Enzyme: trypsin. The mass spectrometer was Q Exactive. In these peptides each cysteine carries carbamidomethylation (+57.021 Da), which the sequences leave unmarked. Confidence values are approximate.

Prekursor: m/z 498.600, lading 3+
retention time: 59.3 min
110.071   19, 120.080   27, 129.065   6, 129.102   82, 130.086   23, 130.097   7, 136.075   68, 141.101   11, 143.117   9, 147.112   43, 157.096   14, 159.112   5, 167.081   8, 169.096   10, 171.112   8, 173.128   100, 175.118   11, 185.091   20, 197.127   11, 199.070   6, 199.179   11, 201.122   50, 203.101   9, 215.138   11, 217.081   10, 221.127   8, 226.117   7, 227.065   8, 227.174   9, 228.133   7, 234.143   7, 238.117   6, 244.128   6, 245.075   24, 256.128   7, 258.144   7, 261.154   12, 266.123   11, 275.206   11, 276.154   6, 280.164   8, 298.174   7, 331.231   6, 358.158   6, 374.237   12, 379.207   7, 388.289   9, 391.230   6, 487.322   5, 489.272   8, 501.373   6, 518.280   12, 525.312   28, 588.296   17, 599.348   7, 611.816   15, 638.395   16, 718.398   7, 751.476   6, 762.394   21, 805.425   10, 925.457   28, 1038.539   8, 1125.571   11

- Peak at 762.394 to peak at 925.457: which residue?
  Measured gap 163.063 versus residue mass 163.063: a match to tyrosine (Y).

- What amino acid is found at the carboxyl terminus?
  Lysine, written K.

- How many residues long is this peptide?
  A total of 14 residues.

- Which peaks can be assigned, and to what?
  y1 at 147.112; y2 at 275.206; y3 at 388.289; y7 at 762.394; y8 at 925.457; y9 at 1038.539; y10 at 1125.571; y11++ at 611.816; b2 at 201.122; y1-H2O at 129.102; y1-NH3 at 130.086; a2 at 173.128; internal APS-H2O at 238.117; internal APS at 256.128; internal PSI-H2O at 280.164; internal PSI at 298.174; Y immonium at 136.075

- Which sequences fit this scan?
  SLAPSIYGSDDLKK (almost certain, 99%)

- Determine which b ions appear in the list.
  b2.

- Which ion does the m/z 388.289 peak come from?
  The ion observed at m/z 388.289 is y3. It represents the last 3 residues (LKK), charge 1+.